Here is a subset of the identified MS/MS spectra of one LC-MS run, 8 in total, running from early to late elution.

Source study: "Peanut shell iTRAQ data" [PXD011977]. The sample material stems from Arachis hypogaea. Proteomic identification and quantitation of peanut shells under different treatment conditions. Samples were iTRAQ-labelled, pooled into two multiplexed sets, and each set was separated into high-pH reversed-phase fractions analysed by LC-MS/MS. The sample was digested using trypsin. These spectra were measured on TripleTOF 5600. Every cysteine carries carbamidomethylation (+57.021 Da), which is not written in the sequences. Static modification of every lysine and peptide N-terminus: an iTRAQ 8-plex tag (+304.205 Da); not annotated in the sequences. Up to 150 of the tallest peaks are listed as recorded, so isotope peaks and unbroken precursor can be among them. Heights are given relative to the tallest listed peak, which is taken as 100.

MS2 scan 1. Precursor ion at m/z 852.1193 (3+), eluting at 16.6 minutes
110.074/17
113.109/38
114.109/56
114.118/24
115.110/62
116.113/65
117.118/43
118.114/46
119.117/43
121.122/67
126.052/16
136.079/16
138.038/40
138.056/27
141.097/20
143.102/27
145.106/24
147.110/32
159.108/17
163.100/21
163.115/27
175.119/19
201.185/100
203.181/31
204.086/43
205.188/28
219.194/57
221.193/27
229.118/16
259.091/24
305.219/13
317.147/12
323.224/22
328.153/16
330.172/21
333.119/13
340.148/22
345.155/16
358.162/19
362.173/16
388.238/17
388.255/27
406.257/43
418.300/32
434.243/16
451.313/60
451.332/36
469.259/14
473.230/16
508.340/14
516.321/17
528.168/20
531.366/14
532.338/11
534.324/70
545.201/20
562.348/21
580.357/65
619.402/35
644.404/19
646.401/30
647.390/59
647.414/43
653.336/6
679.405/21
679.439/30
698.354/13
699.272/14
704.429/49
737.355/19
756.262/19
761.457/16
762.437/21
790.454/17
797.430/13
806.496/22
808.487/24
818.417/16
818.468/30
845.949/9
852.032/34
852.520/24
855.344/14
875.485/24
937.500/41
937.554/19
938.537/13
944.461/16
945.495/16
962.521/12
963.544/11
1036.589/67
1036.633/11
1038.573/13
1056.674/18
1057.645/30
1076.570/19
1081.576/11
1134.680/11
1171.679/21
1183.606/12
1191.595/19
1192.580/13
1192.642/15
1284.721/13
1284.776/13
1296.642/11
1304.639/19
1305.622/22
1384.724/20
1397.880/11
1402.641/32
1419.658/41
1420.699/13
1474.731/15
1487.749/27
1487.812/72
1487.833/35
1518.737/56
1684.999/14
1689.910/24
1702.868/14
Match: TQLGGGGSNDNNVVEEVEK
Posterior probability: 0.99
Next best: none in contention
Share of listed intensity explained: 42%
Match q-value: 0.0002
Neutral mass: 2553.336 Da
Residues whose order the peaks leave open: none
Interpreted peaks:
  113.109 reporter ion
  114.109 reporter ion
  114.118 reporter ion
  115.110 reporter ion
  116.113 reporter ion
  117.118 reporter ion
  118.114 reporter ion
  119.117 reporter ion
  121.122 reporter ion
  340.148 internal VEE-18
  358.162 internal VEE
  406.257 b1
  451.313 y1
  469.259 y5^2
  534.324 b2
  562.348 y2-18
  580.357 y2
  619.402 a3
  647.414 b3
  679.439 y3
  704.429 b4
  761.457 b5
  790.454 y4-18
  808.487 y4
  818.468 b6
  875.485 b7
  937.500 y5
  945.495 b8-17
  962.521 b8
  1036.589 y6
  1076.570 b9
  1191.595 b10
  1305.622 b11
  1402.641 b12-17
  1419.658 b12
  1518.737 b13

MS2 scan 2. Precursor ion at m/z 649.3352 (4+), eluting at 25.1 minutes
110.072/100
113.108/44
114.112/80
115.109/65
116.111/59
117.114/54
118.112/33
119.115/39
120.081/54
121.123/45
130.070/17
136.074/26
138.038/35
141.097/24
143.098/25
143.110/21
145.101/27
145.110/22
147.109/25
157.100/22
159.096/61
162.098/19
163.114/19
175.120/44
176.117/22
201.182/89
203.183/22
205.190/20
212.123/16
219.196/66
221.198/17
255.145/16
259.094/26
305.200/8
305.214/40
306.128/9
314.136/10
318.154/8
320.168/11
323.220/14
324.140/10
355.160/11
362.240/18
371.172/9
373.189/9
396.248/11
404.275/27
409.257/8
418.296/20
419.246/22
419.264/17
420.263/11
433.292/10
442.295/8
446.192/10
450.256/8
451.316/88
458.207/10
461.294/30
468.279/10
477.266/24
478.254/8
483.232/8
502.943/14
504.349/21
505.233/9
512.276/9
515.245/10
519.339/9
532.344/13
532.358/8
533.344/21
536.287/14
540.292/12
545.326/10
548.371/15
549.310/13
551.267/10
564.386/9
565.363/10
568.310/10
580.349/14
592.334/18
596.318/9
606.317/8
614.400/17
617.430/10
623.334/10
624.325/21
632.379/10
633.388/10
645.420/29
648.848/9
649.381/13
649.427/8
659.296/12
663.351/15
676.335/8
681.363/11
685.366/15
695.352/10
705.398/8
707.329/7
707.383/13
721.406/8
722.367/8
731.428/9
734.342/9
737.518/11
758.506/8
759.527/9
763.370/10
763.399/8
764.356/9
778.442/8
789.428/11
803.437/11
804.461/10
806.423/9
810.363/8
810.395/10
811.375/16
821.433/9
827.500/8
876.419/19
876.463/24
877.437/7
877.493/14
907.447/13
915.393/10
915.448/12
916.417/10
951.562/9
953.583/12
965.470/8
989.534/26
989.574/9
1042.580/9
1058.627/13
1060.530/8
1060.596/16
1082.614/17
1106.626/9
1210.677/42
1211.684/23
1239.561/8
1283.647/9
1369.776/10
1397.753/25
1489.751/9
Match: KSEEEWHAILSPEQFR
Posterior probability: 0.99
Next best: none in contention
Share of listed intensity explained: 28%
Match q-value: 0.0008
Neutral mass: 2593.312 Da
Residues whose order the peaks leave open: S2-E3, E5-W6, P12-F15
Interpreted peaks:
  110.072 imm. H
  113.108 reporter ion
  114.112 reporter ion
  115.109 reporter ion
  116.111 reporter ion
  117.114 reporter ion
  118.112 reporter ion
  119.115 reporter ion
  121.123 reporter ion
  175.120 y1
  305.214 intact tag
  373.189 y6-18^2
  512.276 b7^3
  676.335 y5
  737.518 b1
  763.370 y6
  803.437 b8^2
  876.463 y7
  953.583 b3
  989.534 y8
  1042.580 y9-18
  1060.596 y9
  1082.614 b4
  1397.753 b6

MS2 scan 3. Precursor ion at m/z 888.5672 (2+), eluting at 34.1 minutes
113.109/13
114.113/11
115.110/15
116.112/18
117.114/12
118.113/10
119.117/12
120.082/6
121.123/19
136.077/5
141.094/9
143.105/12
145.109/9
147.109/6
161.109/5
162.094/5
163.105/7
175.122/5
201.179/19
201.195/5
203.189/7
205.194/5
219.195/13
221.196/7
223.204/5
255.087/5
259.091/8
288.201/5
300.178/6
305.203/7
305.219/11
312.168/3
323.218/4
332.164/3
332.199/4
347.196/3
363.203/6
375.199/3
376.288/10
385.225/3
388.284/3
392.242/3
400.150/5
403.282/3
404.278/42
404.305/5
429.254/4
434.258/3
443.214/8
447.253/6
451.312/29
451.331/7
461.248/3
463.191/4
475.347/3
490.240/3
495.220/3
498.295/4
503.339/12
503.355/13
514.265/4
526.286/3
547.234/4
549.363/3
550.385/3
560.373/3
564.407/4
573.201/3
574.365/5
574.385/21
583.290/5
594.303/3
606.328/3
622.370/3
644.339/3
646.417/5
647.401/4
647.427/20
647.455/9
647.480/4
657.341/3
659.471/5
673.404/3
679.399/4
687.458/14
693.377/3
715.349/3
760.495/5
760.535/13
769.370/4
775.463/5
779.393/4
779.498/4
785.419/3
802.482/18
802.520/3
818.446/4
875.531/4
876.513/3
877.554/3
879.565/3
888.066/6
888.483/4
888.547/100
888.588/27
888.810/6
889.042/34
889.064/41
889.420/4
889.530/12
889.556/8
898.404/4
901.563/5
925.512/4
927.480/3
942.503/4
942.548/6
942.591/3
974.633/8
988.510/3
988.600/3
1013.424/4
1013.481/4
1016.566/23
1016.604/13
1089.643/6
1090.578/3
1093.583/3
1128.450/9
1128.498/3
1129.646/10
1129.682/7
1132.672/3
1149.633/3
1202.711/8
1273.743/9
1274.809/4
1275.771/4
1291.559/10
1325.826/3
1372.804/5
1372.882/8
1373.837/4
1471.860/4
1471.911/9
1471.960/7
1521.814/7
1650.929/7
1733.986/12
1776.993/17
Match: VVALDVDLPVK
Posterior probability: 0.99
Next best: none in contention
Share of listed intensity explained: 30%
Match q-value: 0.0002
Neutral mass: 1775.120 Da
Residues whose order the peaks leave open: none
Interpreted peaks:
  113.109 reporter ion
  114.113 reporter ion
  115.110 reporter ion
  116.112 reporter ion
  117.114 reporter ion
  118.113 reporter ion
  119.117 reporter ion
  376.288 a1
  404.278 b1
  443.214 internal LDVD
  451.312 y1
  475.347 a2
  503.355 b2
  550.385 y2
  574.385 b3
  647.427 y3
  659.471 a4
  687.458 b4
  760.535 y4
  802.482 b5
  875.531 y5
  879.565 p-18^2
  901.563 b6
  974.633 y6
  988.600 a7
  1016.604 b7
  1089.643 y7
  1129.682 b8
  1202.711 y8
  1273.743 y9
  1372.804 y10

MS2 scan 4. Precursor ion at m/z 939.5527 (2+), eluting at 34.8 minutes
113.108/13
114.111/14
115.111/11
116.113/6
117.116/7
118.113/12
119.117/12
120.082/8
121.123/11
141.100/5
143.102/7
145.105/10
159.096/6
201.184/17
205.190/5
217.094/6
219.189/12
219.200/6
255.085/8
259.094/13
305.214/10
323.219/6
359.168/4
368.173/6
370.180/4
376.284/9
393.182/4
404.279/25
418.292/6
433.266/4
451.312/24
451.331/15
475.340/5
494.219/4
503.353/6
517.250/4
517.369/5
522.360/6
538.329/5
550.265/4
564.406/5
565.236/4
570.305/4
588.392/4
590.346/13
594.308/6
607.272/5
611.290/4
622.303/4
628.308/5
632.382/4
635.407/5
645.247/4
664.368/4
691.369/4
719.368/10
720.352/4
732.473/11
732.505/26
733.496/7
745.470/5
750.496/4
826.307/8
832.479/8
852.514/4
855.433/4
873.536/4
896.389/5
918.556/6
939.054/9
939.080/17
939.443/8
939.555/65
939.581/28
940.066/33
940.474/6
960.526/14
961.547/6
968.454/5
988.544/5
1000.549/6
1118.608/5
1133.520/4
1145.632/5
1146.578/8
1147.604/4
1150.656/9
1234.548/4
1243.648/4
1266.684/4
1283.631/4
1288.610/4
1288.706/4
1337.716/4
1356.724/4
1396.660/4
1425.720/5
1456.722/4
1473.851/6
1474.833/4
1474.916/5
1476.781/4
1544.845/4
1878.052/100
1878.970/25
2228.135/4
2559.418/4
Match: VADEIQWPLAK
Posterior probability: 0.99
Next best: none in contention
Share of listed intensity explained: 25%
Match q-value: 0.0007
Neutral mass: 1877.091 Da
Residues whose order the peaks leave open: A2-D3, E4-I5
Interpreted peaks:
  113.108 reporter ion
  114.111 reporter ion
  115.111 reporter ion
  116.113 reporter ion
  117.116 reporter ion
  118.113 reporter ion
  119.117 reporter ion
  121.123 reporter ion
  305.214 intact tag
  376.284 a1
  404.279 b1
  451.312 y1
  522.360 y2
  590.346 b3
  732.505 y4
  832.479 b5
  918.556 y5
  960.526 b6
  1243.648 b8
  1356.724 b9
  1474.833 y10

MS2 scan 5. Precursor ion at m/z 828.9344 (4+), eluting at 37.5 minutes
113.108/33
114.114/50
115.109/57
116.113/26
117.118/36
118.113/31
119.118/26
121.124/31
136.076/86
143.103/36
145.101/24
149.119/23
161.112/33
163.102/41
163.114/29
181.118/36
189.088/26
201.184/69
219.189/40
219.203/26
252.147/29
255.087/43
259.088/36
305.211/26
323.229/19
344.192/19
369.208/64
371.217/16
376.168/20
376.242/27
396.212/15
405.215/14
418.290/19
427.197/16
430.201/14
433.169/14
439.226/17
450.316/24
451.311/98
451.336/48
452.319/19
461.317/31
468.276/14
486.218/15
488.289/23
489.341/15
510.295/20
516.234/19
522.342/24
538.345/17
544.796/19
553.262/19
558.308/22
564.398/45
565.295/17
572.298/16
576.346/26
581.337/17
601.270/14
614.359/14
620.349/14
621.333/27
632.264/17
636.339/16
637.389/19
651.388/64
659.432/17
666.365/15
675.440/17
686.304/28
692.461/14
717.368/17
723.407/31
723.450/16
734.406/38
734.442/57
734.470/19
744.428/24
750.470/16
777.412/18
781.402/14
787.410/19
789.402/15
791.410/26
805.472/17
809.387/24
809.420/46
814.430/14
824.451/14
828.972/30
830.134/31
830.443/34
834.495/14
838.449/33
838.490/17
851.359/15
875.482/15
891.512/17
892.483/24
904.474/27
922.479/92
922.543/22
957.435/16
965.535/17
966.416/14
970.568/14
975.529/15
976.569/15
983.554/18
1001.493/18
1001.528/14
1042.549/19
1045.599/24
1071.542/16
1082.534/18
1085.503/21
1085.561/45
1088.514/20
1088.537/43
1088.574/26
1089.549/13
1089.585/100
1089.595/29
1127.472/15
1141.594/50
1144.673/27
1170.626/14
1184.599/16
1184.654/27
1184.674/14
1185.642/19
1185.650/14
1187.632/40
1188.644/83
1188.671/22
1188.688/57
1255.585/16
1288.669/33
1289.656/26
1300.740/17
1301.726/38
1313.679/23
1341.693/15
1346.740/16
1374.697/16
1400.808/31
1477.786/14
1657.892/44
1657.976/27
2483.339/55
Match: GMQSTIYVEM[+15.9949]APGVSTEDLYQQLK
Posterior probability: 0.85
Next best: none of these 0.15
Share of listed intensity explained: 21%
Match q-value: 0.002
Neutral mass: 3311.708 Da
Residues whose order the peaks leave open: G1-Q3, S4-T5, V8-E9, M10-G13, V14-Q21
Interpreted peaks:
  113.108 reporter ion
  114.114 reporter ion
  115.109 reporter ion
  116.113 reporter ion
  117.118 reporter ion
  118.113 reporter ion
  119.118 reporter ion
  136.076 imm. Y
  305.211 intact tag
  451.311 y1
  564.398 y2
  621.333 b3
  675.440 y3-17
  692.461 y3
  791.410 b5-18
  809.420 b5
  814.430 y11^2
  904.474 b6-18
  922.479 b6
  1085.561 b7
  1313.679 b9

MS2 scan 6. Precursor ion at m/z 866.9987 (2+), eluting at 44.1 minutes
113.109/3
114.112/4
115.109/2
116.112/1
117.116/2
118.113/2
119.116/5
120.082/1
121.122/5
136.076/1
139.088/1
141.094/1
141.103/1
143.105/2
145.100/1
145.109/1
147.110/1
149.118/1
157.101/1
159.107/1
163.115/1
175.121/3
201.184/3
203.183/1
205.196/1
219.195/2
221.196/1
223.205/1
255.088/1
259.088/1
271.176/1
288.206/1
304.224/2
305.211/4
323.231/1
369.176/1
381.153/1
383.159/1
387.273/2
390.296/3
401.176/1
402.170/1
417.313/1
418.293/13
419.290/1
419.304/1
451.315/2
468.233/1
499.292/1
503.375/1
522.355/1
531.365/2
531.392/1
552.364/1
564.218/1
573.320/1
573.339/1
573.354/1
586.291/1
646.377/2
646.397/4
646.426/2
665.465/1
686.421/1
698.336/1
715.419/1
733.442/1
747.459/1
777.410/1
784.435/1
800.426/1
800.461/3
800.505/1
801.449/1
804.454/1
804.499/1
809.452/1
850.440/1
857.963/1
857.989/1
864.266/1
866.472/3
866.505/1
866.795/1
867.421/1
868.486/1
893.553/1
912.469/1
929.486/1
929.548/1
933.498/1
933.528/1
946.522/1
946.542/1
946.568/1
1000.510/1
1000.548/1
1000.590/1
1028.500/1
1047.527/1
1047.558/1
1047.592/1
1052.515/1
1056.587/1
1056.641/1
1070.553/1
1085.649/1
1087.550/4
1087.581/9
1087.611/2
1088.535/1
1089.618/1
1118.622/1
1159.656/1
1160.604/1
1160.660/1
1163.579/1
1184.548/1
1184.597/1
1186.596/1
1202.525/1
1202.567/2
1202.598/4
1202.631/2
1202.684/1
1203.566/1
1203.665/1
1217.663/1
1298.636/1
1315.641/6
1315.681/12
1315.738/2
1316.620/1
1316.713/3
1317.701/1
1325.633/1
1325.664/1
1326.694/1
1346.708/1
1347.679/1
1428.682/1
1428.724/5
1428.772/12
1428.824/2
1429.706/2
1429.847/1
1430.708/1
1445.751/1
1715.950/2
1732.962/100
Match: ILDSAENLGEVLR
Posterior probability: 0.99
Next best: none in contention
Share of listed intensity explained: 34%
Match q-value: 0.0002
Neutral mass: 1731.983 Da
Residues whose order the peaks leave open: A5-E6
Interpreted peaks:
  113.109 reporter ion
  114.112 reporter ion
  115.109 reporter ion
  116.112 reporter ion
  117.116 reporter ion
  118.113 reporter ion
  119.116 reporter ion
  121.122 reporter ion
  175.121 y1
  271.176 y2-17
  288.206 y2
  305.211 intact tag
  387.273 y3
  390.296 a1
  418.293 b1
  499.292 y4-17
  573.339 y5
  646.397 b3
  686.421 y6
  715.419 b4-18
  733.442 b4
  800.461 y7
  857.989 p-18^2
  912.469 y8-17
  933.528 b6
  1000.548 y9
  1047.558 b7
  1070.553 y10-17
  1087.581 y10
  1160.660 b8
  1184.597 y11-18
  1202.598 y11
  1217.663 b9
  1298.636 y12-17
  1315.681 y12
  1346.708 b10
  1428.772 b11-17
  1445.751 b11

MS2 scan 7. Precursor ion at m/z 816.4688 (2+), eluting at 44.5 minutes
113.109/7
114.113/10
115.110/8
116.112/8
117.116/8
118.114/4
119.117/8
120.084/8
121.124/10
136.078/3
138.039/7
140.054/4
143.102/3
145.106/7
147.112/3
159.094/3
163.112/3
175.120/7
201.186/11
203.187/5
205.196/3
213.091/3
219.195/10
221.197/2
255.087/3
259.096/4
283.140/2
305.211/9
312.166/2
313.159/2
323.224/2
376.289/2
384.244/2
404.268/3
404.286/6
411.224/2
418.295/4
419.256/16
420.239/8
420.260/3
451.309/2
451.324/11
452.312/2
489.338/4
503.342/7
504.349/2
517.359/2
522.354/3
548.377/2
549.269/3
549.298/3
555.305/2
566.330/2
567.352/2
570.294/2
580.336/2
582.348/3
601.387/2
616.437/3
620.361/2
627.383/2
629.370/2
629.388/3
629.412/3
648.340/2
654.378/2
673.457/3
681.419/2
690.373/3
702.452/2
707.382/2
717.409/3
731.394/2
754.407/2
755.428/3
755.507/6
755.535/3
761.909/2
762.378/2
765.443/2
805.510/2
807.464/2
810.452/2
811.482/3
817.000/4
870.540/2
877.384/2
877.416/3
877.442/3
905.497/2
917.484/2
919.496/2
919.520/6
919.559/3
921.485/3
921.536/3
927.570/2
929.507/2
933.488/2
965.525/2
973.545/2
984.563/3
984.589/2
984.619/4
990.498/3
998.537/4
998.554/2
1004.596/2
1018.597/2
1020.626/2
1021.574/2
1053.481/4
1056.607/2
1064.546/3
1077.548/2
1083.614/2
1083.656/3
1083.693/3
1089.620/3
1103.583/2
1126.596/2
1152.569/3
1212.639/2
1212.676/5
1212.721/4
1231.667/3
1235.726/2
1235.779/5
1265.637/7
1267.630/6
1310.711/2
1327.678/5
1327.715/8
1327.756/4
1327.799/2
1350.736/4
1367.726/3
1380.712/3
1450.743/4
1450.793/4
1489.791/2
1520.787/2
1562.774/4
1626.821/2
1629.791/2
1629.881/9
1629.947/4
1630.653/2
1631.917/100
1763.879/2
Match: DEVGGDLLQLIR
Posterior probability: 0.90
Next best: none in contention
Share of listed intensity explained: 36%
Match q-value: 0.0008
Neutral mass: 1630.923 Da
Residues whose order the peaks leave open: none
Interpreted peaks:
  113.109 reporter ion
  114.113 reporter ion
  115.110 reporter ion
  116.112 reporter ion
  117.116 reporter ion
  118.114 reporter ion
  119.117 reporter ion
  175.120 y1
  305.211 intact tag
  420.239 b1
  549.269 b2
  620.361 a3
  648.340 b3
  755.507 y6
  762.378 b5
  807.464 p-18^2
  870.540 y7
  877.416 b6
  927.570 y8
  984.589 y9
  990.498 b7
  1083.656 y10
  1103.583 b8
  1212.676 y11
  1231.667 b9
  1327.715 b10-17
  1631.917 p

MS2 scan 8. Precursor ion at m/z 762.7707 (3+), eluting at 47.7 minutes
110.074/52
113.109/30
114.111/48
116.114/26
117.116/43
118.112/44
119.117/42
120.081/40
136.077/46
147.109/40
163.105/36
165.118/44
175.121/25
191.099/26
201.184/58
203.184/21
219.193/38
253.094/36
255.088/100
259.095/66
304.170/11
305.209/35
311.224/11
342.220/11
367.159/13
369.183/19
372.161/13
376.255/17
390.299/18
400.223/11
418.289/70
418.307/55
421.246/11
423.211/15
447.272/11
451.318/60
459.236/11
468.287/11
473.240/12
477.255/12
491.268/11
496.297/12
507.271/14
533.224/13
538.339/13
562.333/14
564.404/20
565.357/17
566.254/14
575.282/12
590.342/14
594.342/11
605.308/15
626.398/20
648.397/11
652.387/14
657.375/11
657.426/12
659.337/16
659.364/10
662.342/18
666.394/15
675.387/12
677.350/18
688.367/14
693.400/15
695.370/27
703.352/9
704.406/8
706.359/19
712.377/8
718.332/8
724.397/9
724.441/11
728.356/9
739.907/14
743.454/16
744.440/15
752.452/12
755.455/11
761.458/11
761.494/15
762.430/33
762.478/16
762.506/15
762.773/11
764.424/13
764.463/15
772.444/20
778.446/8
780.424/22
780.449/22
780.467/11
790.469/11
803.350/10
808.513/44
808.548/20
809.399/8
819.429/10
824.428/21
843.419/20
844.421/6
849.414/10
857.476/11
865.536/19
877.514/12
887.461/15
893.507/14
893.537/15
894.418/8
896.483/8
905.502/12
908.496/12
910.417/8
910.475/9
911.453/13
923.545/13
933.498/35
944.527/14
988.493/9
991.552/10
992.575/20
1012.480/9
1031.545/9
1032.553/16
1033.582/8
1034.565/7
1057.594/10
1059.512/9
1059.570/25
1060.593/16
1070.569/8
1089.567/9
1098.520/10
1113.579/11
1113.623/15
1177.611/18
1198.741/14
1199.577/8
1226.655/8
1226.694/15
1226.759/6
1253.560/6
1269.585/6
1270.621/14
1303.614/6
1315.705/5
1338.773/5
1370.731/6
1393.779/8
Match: IFTNLYGLHDPFLK
Posterior probability: 0.99
Next best: none in contention
Share of listed intensity explained: 28%
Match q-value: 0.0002
Neutral mass: 2285.290 Da
Residues whose order the peaks leave open: T3-N4, Y6-G7, P11-F12
Interpreted peaks:
  110.074 imm. H
  113.109 reporter ion
  114.111 reporter ion
  116.114 reporter ion
  117.116 reporter ion
  118.112 reporter ion
  119.117 reporter ion
  136.077 imm. Y
  305.209 intact tag
  390.299 a1
  418.289 b1
  451.318 y1
  473.240 internal DPFL
  564.404 y2
  565.357 b2
  648.397 b3-18
  739.907 b10^2
  752.452 a4
  762.773 p^3
  780.449 b4
  808.513 y4
  865.536 a5
  893.537 b5
  923.545 y5
  1060.593 y6
  1113.623 b7
  1226.694 b8
  1393.779 y9